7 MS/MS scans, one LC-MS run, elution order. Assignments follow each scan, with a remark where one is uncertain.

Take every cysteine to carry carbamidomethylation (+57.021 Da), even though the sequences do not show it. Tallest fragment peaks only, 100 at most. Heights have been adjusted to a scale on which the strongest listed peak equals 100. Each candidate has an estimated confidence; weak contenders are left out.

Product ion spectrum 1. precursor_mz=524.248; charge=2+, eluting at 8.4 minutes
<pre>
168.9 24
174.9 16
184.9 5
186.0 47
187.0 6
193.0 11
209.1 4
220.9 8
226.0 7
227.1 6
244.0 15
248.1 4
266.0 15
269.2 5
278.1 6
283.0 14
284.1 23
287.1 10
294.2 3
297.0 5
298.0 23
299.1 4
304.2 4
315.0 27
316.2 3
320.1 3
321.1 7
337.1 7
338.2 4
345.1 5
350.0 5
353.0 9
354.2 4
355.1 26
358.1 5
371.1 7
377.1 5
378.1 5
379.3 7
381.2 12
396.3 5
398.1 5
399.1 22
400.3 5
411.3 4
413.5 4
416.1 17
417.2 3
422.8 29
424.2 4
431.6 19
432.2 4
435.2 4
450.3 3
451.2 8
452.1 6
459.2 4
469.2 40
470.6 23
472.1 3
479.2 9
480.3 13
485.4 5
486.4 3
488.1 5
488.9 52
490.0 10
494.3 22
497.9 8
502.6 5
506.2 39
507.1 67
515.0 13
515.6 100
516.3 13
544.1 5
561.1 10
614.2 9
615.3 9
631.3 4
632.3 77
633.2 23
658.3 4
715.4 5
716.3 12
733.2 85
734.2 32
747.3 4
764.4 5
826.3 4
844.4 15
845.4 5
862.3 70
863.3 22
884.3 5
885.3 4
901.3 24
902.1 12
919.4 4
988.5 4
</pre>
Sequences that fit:
1) ANETYNAHK, probability 0.99
Labelled peaks:
mz,ion
515.6,precursor-H2O 2+
733.2,y6
632.3,y5
862.3,y7
488.9,y8 2+
186.0,b2
469.2,y4
734.2,y6 isotope
315.0,b3
355.1,y3
901.3,b8
168.9,b2-NH3
633.2,y5 isotope
298.0,b3-NH3
284.1,y2
863.3,y7 isotope
399.1,b4-NH3
431.6,y7 2+
416.1,b4
266.0,y2-H2O
902.1,b8 isotope
716.3,y6-NH3
287.1,a3
561.1,b5-H2O
614.2,y5-H2O
451.2,y4-H2O or b8 2+
337.1,y3-H2O
398.1,b4-H2O
884.3,b8-NH3
297.0,b3-H2O
400.3,b4-NH3 isotope
764.4,b7
417.2,b4 isotope

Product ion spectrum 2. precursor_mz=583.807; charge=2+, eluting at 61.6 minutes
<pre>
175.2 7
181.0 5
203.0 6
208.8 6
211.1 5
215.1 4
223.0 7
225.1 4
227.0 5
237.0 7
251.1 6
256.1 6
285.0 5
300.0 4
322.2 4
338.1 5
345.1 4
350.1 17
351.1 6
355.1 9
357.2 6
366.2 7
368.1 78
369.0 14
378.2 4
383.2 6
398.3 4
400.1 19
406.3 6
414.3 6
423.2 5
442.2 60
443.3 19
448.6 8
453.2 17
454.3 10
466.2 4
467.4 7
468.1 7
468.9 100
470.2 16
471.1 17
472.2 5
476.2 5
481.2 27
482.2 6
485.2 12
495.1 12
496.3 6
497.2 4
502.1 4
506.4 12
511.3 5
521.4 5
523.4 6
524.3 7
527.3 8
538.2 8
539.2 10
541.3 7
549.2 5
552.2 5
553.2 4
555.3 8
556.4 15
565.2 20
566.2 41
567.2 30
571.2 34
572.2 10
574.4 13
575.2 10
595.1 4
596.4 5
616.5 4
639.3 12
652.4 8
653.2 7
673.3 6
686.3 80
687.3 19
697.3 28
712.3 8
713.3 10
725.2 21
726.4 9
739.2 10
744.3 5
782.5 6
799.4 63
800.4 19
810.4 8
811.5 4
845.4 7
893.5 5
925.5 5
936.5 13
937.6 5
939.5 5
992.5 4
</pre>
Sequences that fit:
1) MVHIDEPGIR, probability 0.99
Labelled peaks:
mz,ion
468.9,y8 2+
686.3,y6
368.1,b3
799.4,y7
442.2,y4
571.2,y5
697.3,a6
481.2,b4
725.2,b6
443.3,y4 isotope
400.1,y7 2+
800.4,y7 isotope
687.3,y6 isotope
350.1,b3-H2O
453.2,a4
369.0,b3 isotope
936.5,y8
572.2,y5 isotope
726.4,b6 isotope
175.2,y1
482.2,b4 isotope
203.0,a2
937.6,y8 isotope
992.5,b9

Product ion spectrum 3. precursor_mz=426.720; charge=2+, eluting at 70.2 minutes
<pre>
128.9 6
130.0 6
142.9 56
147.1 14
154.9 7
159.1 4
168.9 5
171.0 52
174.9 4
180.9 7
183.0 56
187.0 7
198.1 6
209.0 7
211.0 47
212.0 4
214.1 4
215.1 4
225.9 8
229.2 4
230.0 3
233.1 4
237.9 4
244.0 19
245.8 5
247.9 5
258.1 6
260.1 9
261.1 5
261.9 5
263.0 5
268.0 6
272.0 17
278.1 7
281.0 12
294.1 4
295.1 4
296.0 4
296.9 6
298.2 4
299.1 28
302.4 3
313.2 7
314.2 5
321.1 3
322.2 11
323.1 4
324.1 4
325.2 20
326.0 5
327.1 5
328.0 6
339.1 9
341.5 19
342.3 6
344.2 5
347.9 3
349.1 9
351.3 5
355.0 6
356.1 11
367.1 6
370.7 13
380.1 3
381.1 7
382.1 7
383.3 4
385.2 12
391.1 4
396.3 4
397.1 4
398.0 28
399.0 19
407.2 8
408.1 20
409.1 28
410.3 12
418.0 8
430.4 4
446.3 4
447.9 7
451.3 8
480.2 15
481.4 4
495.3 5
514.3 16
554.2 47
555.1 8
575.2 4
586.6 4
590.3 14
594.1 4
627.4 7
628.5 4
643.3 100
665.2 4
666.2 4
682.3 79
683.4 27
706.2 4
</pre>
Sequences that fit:
1) GIQFEMK, probability 0.99
Labelled peaks:
mz,ion
682.3,y5
142.9,a2
171.0,b2
554.2,y4
299.1,b3
398.0,y6 2+
683.4,y5 isotope
341.5,y5 2+
147.1,y1
281.0,b3-H2O
260.1,y2-H2O
555.1,y4 isotope
407.2,y3
278.1,y2
575.2,b5
665.2,y5-NH3
706.2,b6

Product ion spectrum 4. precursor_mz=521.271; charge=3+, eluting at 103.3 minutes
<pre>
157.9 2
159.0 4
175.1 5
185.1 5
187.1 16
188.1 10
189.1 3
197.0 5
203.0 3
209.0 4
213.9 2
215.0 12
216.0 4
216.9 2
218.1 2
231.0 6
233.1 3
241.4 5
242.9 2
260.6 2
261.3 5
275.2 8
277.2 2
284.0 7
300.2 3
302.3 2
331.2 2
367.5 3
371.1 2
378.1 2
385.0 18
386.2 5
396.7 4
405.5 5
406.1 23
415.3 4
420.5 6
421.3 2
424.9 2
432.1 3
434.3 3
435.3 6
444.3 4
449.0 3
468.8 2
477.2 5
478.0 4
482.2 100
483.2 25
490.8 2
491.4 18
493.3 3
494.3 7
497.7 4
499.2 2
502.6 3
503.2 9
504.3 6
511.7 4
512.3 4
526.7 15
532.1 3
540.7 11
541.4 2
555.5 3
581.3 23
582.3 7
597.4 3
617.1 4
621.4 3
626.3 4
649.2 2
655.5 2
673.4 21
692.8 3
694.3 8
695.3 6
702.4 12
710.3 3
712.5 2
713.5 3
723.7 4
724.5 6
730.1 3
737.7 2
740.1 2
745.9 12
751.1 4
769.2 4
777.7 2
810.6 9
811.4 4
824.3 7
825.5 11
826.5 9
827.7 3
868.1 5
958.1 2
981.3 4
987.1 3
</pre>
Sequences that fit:
1) NPNRDITIYWGGR, probability 0.70
Labelled peaks:
mz,ion
482.2,b4
406.1,b7 2+
215.0,y2-NH3
540.7,y9 2+
694.3,b12 2+
175.1,y1
159.0,imm(W)
710.3,b6
597.4,b5

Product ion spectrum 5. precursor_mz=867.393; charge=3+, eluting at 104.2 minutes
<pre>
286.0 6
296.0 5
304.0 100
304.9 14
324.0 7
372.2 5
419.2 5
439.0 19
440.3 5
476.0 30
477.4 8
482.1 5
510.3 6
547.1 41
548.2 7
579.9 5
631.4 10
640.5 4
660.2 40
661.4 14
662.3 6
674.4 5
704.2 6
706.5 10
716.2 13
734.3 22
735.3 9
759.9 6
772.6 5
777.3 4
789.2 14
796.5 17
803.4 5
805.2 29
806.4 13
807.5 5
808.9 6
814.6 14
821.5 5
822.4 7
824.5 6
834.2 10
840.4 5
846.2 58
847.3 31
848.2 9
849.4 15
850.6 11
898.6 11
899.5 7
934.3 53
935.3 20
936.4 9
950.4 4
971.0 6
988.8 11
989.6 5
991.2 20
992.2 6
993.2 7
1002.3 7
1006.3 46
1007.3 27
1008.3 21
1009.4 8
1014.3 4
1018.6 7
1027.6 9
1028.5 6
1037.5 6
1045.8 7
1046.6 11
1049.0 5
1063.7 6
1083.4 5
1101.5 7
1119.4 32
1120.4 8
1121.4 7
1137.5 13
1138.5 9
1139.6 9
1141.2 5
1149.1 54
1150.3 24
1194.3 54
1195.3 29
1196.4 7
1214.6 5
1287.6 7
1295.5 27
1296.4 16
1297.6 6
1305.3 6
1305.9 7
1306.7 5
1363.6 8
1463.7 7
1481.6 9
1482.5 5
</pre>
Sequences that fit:
1) [Gln->pyro-Glu]-QVIDASHAEGKWTGMCGELAGDER, probability 0.99
Labelled peaks:
mz,ion
304.0,y2
846.2,y8
1149.1,b22 2+
1194.3,y11
934.3,b9
1006.3,y9
547.1,y5
660.2,y6
1119.4,b11
847.3,y8 isotope
476.0,y4
805.2,b8 or y14 2+
1295.5,y12
1007.3,y9 isotope
734.3,b7
935.3,b9 isotope
991.2,b10
439.0,b4
1296.4,y12 isotope
789.2,y7
661.4,y6 isotope
716.2,b7-H2O
898.6,y16 2+
834.2,y15 2+
1027.6,b19 2+
1481.6,y13
735.3,b7 isotope
1120.4,b11 isotope
548.2,y5 isotope
324.0,b3
1101.5,b11-H2O
1045.8,y19 2+
1002.3,y18 2+
510.3,b5
992.2,b10 isotope
286.0,y2-H2O
296.0,a3
1482.5,y13 isotope
777.3,a8

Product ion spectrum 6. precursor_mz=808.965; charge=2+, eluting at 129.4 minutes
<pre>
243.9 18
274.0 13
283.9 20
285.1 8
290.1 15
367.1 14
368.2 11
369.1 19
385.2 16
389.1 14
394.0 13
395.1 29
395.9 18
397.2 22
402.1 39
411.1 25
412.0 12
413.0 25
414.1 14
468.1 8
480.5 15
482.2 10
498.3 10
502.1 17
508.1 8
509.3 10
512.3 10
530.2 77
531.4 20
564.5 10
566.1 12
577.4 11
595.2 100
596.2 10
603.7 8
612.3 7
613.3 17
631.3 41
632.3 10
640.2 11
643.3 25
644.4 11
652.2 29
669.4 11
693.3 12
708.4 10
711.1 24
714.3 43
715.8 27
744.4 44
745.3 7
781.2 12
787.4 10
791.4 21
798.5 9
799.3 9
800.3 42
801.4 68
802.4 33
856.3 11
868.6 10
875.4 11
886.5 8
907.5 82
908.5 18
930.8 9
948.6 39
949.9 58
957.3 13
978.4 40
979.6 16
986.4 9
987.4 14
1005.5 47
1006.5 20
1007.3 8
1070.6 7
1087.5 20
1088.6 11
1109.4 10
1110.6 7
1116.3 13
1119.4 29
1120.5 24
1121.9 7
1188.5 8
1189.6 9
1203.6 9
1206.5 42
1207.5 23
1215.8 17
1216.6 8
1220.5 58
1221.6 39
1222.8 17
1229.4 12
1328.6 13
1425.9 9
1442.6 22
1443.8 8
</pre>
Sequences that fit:
1) IGIITNGFSALQQVR, probability 0.99
Labelled peaks:
mz,ion
595.2,b6-NH3
530.2,y4
801.4,y7
1220.5,y11
1005.5,y9
714.3,y6
800.3,precursor-H2O 2+
402.1,y3
1221.6,y11 isotope
948.6,y8
802.4,y7 isotope
1119.4,y10
643.3,y5
1120.5,y10 isotope
397.2,b4
1442.6,b14
1087.5,b11
1006.5,y9 isotope
369.1,a4
385.2,y3-NH3
274.0,y2
1088.6,b11 isotope
644.4,y5 isotope
669.4,b7
875.4,a9
498.3,b5
512.3,y4-H2O
596.2,b6-NH3 isotope
1443.8,b14 isotope
886.5,b9-NH3
612.3,b6
1070.6,b11-NH3

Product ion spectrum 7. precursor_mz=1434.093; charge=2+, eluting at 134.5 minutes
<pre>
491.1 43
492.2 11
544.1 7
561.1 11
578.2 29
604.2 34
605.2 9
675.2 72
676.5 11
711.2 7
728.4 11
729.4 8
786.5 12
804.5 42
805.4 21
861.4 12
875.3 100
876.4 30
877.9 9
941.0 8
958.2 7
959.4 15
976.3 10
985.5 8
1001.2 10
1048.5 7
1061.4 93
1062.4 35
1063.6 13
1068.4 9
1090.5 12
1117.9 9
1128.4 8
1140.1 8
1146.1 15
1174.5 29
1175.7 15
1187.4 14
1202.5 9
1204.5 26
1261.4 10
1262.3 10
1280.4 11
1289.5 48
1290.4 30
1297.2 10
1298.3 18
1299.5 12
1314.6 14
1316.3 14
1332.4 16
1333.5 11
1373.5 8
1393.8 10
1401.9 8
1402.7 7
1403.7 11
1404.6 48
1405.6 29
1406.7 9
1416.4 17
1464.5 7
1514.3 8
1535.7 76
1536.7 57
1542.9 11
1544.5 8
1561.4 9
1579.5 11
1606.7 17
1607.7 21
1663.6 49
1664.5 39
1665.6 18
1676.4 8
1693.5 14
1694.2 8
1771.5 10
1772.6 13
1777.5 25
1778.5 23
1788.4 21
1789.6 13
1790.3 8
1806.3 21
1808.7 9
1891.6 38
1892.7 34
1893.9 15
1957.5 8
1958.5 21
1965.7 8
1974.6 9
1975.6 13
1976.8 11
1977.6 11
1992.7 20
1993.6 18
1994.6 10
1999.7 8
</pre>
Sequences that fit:
1) SDM[Oxidation]NNPADDNNGAMDDLWAEALSEQK, probability 0.99
Labelled peaks:
mz,ion
875.3,y8
1061.4,y9
1535.7,y13
675.2,y6 or b6
1536.7,y13 isotope
1663.6,y15
1289.5,y11
1404.6,y12
491.1,y4
804.5,y7
1664.5,y15 isotope
1891.6,y17
1062.4,y9 isotope
1892.7,y17 isotope
604.2,y5
876.4,y8 isotope
1290.4,y11 isotope
1405.6,y12 isotope
1174.5,y10
578.2,b5
1204.5,b11
1777.5,y16
1778.5,y16 isotope
1788.4,b17-H2O
805.4,y7 isotope
1607.7,y14 isotope
1992.7,b18
1993.6,b18 isotope
1606.7,y14
1332.4,b13
1175.7,y10 isotope
1693.5,b16
1187.4,b11-NH3
1975.6,b18-NH3
861.4,b8
1090.5,b10
1333.5,b13 isotope
492.2,y4 isotope
561.1,b5-NH3
976.3,b9
1261.4,b12
605.2,y5 isotope
1561.4,b15-NH3
1974.6,b18-H2O
1202.5,y22 2+
1676.4,b16-NH3
958.2,b9-H2O

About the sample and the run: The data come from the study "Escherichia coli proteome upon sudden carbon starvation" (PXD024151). Sample source (organism): Escherichia coli. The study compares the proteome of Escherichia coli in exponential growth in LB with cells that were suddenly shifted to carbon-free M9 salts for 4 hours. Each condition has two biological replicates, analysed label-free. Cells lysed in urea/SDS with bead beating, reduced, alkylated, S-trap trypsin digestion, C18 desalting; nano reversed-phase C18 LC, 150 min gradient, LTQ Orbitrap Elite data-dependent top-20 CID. Conditions of this sample: material: cells. Digestion enzyme: trypsin. These are CID spectra acquired on LTQ Orbitrap Elite. MS2 resolution: low (0.5 m/z tolerance).